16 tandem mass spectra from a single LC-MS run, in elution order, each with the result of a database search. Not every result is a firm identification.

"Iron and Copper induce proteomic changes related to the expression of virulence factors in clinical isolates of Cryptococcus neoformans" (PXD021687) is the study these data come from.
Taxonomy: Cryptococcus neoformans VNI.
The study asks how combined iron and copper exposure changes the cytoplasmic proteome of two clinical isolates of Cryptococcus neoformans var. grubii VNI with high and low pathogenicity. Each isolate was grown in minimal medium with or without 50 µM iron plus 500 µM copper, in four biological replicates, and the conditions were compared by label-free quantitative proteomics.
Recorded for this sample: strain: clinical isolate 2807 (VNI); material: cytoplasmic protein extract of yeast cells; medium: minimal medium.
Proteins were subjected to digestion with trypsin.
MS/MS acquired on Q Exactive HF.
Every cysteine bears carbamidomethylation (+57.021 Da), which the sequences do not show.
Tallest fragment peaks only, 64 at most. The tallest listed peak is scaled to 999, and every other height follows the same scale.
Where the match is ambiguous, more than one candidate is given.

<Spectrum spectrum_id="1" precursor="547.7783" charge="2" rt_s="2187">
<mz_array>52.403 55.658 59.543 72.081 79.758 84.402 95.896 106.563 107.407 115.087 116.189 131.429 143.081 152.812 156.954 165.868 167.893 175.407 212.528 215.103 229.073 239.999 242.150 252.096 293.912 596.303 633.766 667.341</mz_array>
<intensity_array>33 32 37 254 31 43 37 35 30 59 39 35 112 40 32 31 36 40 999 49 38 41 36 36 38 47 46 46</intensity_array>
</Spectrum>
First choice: AAVDAASQSFK, highly likely
Cleavages seen: 4 of 10
Protein match: methylmalonate-semialdehyde dehydrogenase (CoA acylating) (CNAG_04351, J9VRJ7)
Peak assignments: 596.30 (y5), 667.34 (y6), 143.08 (b2), 242.15 (b3), 115.09 (a2), 72.08 (V immonium)

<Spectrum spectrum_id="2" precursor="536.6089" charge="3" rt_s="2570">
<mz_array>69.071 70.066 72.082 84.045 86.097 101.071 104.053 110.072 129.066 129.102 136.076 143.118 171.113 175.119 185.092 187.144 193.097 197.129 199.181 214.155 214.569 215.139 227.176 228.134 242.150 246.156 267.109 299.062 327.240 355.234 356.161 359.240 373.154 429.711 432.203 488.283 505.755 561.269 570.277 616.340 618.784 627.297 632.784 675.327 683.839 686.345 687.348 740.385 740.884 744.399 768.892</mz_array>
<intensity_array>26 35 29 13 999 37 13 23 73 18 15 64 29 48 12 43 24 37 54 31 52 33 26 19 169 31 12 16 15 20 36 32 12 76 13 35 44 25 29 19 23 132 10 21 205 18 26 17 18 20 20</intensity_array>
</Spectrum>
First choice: AGILNEHEQQEIAR, almost certain
Cleavages seen: 12 of 13
Protein match: Argininosuccinate lyase (CNAG_02825, J9VHI3)
Peak assignments: 175.12 (y1), 246.16 (y2), 359.24 (y3), 488.28 (y4), 616.34 (y5), 744.40 (y6), 505.76 (y8(2+)), 570.28 (y9(2+)), 627.30 (y10(2+)), 683.84 (y11(2+)), 740.39 (y12(2+)), 768.89 (y13(2+)), 129.07 (b2), 242.15 (b3), 355.23 (b4), 561.27 (y9-18(2+)), 618.78 (y10-17(2+)), 675.33 (y11-17(2+)), 101.07 (a2), 214.16 (a3), 327.24 (a4), 143.12 (internal GI-28), 171.11 (internal GI), 199.18 (internal IL-28), 227.18 (internal IL), 228.13 (internal LN), 267.11 (internal EH), 84.05 (E-18 immonium), 86.10 (L/I immonium), 110.07 (H immonium), 740.88 (y12(2+) 13C)

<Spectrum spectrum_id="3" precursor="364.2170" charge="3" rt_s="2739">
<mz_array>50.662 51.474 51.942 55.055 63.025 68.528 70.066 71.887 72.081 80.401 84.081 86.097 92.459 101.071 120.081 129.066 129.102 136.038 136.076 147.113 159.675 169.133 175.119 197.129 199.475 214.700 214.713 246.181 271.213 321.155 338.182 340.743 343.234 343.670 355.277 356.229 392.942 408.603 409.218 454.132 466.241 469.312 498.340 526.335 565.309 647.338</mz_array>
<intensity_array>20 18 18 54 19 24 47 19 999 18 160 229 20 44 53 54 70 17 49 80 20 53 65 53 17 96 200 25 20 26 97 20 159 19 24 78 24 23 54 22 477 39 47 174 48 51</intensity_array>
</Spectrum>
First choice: KINLGVGAYR, almost certain
Cleavages seen: 7 of 9
Protein match: Aspartate aminotransferase (CNAG_06088, J9W2G0)
Peak assignments: 175.12 (y1), 338.18 (y2), 409.22 (y3), 466.24 (y4), 565.31 (y5), 356.23 (b3), 469.31 (b4), 526.34 (b5), 321.16 (y2-17), 498.34 (a5), 101.07 (internal GA-28), 129.07 (internal GA), 72.08 (V immonium), 84.08 (K-17 immonium), 86.10 (L/I immonium), 136.08 (Y immonium)

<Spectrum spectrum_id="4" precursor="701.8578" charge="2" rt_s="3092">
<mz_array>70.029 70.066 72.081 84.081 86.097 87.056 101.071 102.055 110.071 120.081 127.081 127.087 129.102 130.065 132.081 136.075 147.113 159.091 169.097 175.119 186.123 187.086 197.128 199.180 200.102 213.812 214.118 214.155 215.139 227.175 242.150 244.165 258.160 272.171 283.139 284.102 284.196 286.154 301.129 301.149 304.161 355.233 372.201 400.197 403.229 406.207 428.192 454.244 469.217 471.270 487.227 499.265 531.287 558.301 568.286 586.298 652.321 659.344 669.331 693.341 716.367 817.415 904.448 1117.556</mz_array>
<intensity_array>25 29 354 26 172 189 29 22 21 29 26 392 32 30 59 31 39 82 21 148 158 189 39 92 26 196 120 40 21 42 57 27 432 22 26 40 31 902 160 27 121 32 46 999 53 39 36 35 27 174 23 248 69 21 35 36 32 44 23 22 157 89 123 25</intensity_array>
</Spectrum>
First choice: VWNVSTGQQVER, almost certain
Cleavages seen: 11 of 11
Protein match: Glucose repression regulatory protein TUP1 (CNAG_02153, J9VMF9)
Peak assignments: 175.12 (y1), 304.16 (y2), 403.23 (y3), 531.29 (y4), 659.34 (y5), 716.37 (y6), 817.42 (y7), 904.45 (y8), 1117.56 (y10), 652.32 (y11(2+)), 286.15 (b2), 400.20 (b3), 499.27 (b4), 586.30 (b5), 568.29 (b5-18), 669.33 (b6-18), 258.16 (a2), 372.20 (a3), 471.27 (a4), 558.30 (a5), 693.34 (prec-17(2+)), 186.12 (internal NV-28), 214.12 (internal NV), 283.14 (internal NVS-18), 301.13 (internal WN), 301.15 (internal NVS), 487.23 (internal WNVS), 72.08 (V immonium), 87.06 (N immonium), 101.07 (Q immonium), 102.06 (E immonium), 159.09 (W immonium)

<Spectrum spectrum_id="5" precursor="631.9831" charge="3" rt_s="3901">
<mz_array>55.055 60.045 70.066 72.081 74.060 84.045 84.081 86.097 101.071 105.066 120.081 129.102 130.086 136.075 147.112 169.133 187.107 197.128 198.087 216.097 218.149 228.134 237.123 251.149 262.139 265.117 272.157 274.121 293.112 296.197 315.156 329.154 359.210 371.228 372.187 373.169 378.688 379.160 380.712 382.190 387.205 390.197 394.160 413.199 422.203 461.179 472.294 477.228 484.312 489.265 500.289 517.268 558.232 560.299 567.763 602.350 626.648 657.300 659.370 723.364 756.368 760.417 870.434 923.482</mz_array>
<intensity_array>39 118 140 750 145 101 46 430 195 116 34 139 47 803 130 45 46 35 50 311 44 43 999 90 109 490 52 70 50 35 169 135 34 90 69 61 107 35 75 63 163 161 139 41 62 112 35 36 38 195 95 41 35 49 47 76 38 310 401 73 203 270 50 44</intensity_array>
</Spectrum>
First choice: KGDCPVVSQYTGLVQDK, almost certain
Cleavages seen: 13 of 16
Protein match: Heat shock 70kDa protein 4 (CNAG_06208, J9W2T4)
Peak assignments: 147.11 (y1), 74.06 (y1(2+)), 262.14 (y2), 390.20 (y3), 489.27 (y4), 602.35 (y5), 659.37 (y6), 760.42 (y7), 380.71 (y7(2+)), 923.48 (y8), 461.18 (b4), 558.23 (b5), 657.30 (b6), 329.15 (b6(2+)), 756.37 (b7), 378.69 (b7(2+)), 422.20 (b8(2+)), 567.76 (b10(2+)), 129.10 (y1-18), 130.09 (y1-17), 372.19 (y3-18), 373.17 (y3-17), 517.27 (y9-18(2+)), 413.20 (b8-18(2+)), 477.23 (b9-18(2+)), 169.13 (internal PV-28), 187.11 (internal VS), 197.13 (internal PV), 198.09 (internal SQ-18), 216.10 (internal SQ), 228.13 (internal VQ), 237.12 (internal YT-28), 265.12 (internal YT), 272.16 (internal TGL), 296.20 (internal PVV), 371.23 (internal TGLV), 379.16 (internal SQY), 60.05 (S immonium), 70.07 (P immonium), 72.08 (V immonium), 84.05 (Q-17 immonium), 84.08 (K-17 immonium), 86.10 (L/I immonium), 101.07 (Q immonium), 136.08 (Y immonium)

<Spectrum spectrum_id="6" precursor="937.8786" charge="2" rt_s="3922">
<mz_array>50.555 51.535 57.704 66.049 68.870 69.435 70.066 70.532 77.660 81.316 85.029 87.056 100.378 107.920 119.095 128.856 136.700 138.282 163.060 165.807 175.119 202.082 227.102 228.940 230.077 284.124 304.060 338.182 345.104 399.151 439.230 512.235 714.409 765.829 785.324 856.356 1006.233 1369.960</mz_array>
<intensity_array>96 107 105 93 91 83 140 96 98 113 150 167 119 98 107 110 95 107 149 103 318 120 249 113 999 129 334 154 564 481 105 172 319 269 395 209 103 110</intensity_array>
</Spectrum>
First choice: NDDPEGDIYAGCETYR, highly likely
Cleavages seen: 7 of 15
Protein match: N-acetyltransferase domain-containing protein (CNAG_02047, J9VMR4)
Peak assignments: 175.12 (y1), 338.18 (y2), 439.23 (y3), 785.32 (y6), 856.36 (y7), 765.83 (y13(2+)), 230.08 (b2), 345.10 (b3), 87.06 (a1), 202.08 (a2), 227.10 (internal PE), 284.12 (internal PEG), 399.15 (internal DPEG), 512.24 (internal PEGDI), 70.07 (P immonium)

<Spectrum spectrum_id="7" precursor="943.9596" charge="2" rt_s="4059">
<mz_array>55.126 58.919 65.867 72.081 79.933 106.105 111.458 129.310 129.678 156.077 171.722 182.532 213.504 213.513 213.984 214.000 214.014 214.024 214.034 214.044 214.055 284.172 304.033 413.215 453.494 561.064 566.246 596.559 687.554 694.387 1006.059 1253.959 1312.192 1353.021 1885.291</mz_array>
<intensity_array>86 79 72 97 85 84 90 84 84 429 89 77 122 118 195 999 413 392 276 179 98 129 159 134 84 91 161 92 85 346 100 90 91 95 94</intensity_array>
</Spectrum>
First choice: SSVYELAEQGEPIAEKH, highly likely
Cleavages seen: 5 of 16
Protein match: MARVEL domain-containing protein (CNAG_01761, J9VZA0)
Peak assignments: 156.08 (y1), 284.17 (y2), 413.22 (y3), 694.39 (y6), 566.25 (b5), 72.08 (V immonium)

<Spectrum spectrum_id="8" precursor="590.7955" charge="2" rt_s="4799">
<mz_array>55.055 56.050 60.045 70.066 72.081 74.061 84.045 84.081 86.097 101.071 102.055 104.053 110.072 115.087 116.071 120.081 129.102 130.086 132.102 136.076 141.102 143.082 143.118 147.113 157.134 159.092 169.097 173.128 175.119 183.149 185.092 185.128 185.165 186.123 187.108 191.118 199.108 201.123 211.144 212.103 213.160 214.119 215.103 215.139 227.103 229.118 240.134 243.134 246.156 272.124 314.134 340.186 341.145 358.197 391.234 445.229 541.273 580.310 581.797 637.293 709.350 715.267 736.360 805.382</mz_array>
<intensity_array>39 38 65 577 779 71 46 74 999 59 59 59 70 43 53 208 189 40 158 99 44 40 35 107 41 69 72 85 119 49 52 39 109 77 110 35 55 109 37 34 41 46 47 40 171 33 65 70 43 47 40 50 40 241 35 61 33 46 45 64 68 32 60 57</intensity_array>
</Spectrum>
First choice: GDVSLEEYIR, highly likely
Cleavages seen: 4 of 9
Protein match: Malic enzyme (CNAG_06638, J9VNX0)
Peak assignments: 175.12 (y1), 580.31 (y4), 709.35 (y5), 272.12 (b3), 341.15 (b4-18), 581.80 (prec-18(2+)), 60.05 (S immonium), 72.08 (V immonium), 84.05 (E-18 immonium), 86.10 (L/I immonium), 102.06 (E immonium), 136.08 (Y immonium)

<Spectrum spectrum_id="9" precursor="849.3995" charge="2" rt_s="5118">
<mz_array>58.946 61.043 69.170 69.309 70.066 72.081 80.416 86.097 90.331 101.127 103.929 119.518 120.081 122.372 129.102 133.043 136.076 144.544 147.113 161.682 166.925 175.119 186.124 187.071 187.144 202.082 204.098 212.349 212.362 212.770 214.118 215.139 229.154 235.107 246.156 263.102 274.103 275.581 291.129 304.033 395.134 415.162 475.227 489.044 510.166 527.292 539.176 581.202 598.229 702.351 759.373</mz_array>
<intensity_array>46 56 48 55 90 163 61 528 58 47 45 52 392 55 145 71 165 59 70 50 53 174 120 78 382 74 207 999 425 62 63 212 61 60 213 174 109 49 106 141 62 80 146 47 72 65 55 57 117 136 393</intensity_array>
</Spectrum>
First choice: FDSTGGFNLGGGINDAR, highly likely
Cleavages seen: 6 of 16
Protein match: 6-phosphogluconate dehydrogenase NADP-binding domain-containing protein (CNAG_01492, J9VTW1)
Peak assignments: 175.12 (y1), 246.16 (y2), 475.23 (y4), 702.35 (y7), 759.37 (y8), 263.10 (b2), 235.11 (a2), 86.10 (L/I immonium), 120.08 (F immonium)

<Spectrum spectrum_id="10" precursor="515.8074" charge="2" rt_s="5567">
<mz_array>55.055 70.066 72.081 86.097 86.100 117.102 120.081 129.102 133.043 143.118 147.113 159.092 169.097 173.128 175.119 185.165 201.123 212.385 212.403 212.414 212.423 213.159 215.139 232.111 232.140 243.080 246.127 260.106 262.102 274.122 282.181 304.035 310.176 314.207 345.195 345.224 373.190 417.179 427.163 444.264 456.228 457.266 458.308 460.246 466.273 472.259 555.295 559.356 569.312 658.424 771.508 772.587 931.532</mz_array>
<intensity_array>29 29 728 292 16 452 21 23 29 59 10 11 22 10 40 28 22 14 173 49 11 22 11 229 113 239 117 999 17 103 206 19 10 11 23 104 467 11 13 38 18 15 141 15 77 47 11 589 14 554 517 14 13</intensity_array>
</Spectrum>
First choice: VCLVTLLGR, almost certain
Cleavages seen: 8 of 8
Protein match: Phosphotransferase (CNAG_05480, J9VWU8)
Peak assignments: 175.12 (y1), 232.14 (y2), 345.22 (y3), 458.31 (y4), 559.36 (y5), 658.42 (y6), 771.51 (y7), 931.53 (y8), 466.27 (y8(2+)), 260.11 (b2), 373.19 (b3), 472.26 (b4), 457.27 (y8-18(2+)), 555.30 (b5-18), 232.11 (a2), 345.20 (a3), 444.26 (a4), 173.13 (internal VT-28), 185.17 (internal LV-28), 201.12 (internal VT), 213.16 (internal LV), 215.14 (internal TL), 246.13 (internal CL-28), 274.12 (internal CL), 314.21 (internal LVT), 72.08 (V immonium), 86.10 (L/I immonium), 133.04 (C(cam) immonium)

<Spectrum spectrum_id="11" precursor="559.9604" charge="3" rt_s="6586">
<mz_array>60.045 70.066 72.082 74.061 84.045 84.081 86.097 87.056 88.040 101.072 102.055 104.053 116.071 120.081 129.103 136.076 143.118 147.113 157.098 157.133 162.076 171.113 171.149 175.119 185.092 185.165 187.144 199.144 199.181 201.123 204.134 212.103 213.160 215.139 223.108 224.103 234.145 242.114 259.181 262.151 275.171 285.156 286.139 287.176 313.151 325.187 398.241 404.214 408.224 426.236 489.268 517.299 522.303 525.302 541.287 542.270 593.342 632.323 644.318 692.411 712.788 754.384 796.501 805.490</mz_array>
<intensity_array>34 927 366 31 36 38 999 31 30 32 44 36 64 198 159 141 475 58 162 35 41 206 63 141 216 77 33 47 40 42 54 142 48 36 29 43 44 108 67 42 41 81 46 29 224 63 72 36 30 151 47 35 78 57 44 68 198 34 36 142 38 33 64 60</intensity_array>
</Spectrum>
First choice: GLDSLKGVFEDLEAGK, almost certain
Cleavages seen: 8 of 15
Protein match: alcohol dehydrogenase (CNAG_07745, J9VTL4)
Peak assignments: 147.11 (y1), 74.06 (y1(2+)), 204.13 (y2), 275.17 (y3), 404.21 (y4), 517.30 (y5), 632.32 (y6), 754.38 (y14(2+)), 171.11 (b2), 286.14 (b3), 129.10 (y1-18), 143.12 (a2), 60.05 (S immonium), 72.08 (V immonium), 84.05 (E-18 immonium), 84.08 (K-17 immonium), 86.10 (L/I immonium), 88.04 (D immonium), 102.06 (E immonium), 120.08 (F immonium)

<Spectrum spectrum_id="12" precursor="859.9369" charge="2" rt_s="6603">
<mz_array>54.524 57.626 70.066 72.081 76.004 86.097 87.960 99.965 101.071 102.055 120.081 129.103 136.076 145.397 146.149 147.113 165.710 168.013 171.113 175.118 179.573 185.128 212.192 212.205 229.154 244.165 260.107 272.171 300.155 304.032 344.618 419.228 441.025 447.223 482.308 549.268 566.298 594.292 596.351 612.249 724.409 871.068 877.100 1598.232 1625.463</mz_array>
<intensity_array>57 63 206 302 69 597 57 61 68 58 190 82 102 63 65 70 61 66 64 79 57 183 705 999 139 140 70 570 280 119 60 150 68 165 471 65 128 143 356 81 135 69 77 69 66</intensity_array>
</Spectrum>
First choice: LADFFMGNVQNPLPR, almost certain
Cleavages seen: 9 of 14
Protein match: Proteasome activator subunit 4 (CNAG_05977, J9VPV9)
Peak assignments: 175.12 (y1), 272.17 (y2), 482.31 (y4), 596.35 (y5), 724.41 (y6), 185.13 (b2), 300.16 (b3), 447.22 (b4), 594.29 (b5), 419.23 (a4), 566.30 (a5), 70.07 (P immonium), 72.08 (V immonium), 86.10 (L/I immonium), 101.07 (Q immonium), 120.08 (F immonium)

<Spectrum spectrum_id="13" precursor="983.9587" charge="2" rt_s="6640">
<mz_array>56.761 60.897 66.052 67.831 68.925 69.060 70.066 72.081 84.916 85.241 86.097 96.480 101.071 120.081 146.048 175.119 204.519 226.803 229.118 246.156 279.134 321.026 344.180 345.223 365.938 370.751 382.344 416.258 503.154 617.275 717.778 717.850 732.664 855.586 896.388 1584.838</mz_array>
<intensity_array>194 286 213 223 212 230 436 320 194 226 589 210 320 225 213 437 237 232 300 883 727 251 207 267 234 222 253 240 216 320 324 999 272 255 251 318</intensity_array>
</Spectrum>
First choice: LDQTADFLCGPM(ox)WAVAR, highly likely
Cleavages seen: 5 of 16
Protein match: ATP-citrate synthase (CNAG_04640, J9W0K1)
Peak assignments: 175.12 (y1), 246.16 (y2), 345.22 (y3), 416.26 (y4), 229.12 (b2), 70.07 (P immonium), 72.08 (V immonium), 86.10 (L/I immonium), 101.07 (Q immonium), 120.08 (F immonium)

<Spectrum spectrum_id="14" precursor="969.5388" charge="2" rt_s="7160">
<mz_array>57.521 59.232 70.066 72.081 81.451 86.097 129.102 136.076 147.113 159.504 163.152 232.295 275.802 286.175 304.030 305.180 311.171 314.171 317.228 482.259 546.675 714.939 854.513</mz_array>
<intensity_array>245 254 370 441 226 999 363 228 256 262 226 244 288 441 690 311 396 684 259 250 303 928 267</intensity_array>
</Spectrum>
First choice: (ac)-SAIAPVNPKPFLQDLTGK, about even
Peak assignments: 147.11 (y1), 305.18 (y3), 314.17 (b3), 482.26 (b5), 129.10 (y1-18), 286.18 (a3), 311.17 (internal PVN), 70.07 (P immonium), 72.08 (V immonium), 86.10 (L/I immonium)

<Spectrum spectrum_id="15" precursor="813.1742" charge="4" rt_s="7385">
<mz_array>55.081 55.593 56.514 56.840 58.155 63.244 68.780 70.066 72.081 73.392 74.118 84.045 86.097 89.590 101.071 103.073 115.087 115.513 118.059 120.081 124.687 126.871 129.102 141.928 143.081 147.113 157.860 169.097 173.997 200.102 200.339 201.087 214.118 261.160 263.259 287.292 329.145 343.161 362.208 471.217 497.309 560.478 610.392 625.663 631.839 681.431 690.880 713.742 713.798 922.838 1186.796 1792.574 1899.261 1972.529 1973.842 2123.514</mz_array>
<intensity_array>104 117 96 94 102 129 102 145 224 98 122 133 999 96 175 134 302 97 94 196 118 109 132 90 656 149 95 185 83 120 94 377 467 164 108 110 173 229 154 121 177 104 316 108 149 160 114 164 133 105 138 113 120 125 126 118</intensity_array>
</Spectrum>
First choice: AAAEQINNLVHLQCSIAFHQPYLELIEK, about even
Peak assignments: 147.11 (y1), 143.08 (b2), 214.12 (b3), 343.16 (b4), 471.22 (b5), 129.10 (y1-18), 115.09 (a2), 329.15 (internal AEQ), 70.07 (P immonium), 72.08 (V immonium), 84.05 (E-18 immonium), 86.10 (L/I immonium), 101.07 (Q immonium), 120.08 (F immonium)

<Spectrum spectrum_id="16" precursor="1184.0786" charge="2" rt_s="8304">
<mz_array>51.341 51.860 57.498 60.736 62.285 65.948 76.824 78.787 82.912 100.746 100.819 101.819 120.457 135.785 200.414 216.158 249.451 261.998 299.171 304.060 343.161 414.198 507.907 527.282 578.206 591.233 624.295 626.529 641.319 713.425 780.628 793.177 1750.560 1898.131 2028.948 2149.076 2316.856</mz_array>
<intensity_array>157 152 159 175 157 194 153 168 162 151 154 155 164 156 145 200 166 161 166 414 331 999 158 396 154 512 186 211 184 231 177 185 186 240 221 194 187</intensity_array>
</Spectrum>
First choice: DINALNPDGPGLEFPIIGDEDR, about even
Peak assignments: 591.23 (y5), 343.16 (b3), 414.20 (b4), 527.28 (b5), 641.32 (b6), 624.30 (b6-17), 299.17 (internal INA)